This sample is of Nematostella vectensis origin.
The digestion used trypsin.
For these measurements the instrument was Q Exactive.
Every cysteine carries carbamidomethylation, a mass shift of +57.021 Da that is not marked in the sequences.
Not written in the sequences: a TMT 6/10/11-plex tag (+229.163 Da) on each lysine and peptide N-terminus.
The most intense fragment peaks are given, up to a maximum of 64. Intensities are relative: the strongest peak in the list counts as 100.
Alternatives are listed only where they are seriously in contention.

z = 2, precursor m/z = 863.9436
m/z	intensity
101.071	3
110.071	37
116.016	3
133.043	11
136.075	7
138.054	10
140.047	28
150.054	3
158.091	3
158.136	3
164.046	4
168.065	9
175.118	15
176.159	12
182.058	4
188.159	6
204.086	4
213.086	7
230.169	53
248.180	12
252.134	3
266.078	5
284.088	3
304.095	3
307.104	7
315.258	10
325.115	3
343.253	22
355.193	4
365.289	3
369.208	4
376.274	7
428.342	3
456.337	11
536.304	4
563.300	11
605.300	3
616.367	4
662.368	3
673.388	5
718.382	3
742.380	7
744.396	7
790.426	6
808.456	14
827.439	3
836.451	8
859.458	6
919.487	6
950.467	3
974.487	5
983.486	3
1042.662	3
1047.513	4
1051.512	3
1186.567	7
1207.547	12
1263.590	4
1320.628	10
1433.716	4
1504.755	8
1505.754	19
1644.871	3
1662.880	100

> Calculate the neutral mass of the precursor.
1725.873 Da = 2 × (m/z − 1.00728).

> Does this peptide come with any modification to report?
Yes, specifically oxidation on M6.

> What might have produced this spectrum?
LICGYM[Oxidation]PIASSNR
Posterior probability: 99%

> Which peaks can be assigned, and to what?
133.043 (imm(C(cam))); 136.075 (imm(Y)); 158.091 (y1-NH3); 175.118 (y1); 230.169 (intact tag); 315.258 (a1); 343.253 (b1); 428.342 (a2); 456.337 (b2); 616.367 (b3); 673.388 (b4); 744.396 (y7); 808.456 (a5); 827.439 (y8-CH4SO); 836.451 (b5); 919.487 (b6-CH4SO); 983.486 (b6); 1047.513 (y10-CH4SO); 1207.547 (y11-CH4SO); 1320.628 (y12-CH4SO)

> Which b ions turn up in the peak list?
b1, b2, b3, b4, b5 and b6.

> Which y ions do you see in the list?
y1 and y7.

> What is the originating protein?
26S proteasome regulatory subunit RPN3 (NEMVEDRAFT_v1g233482, A7SQQ7), residues 77 to 89.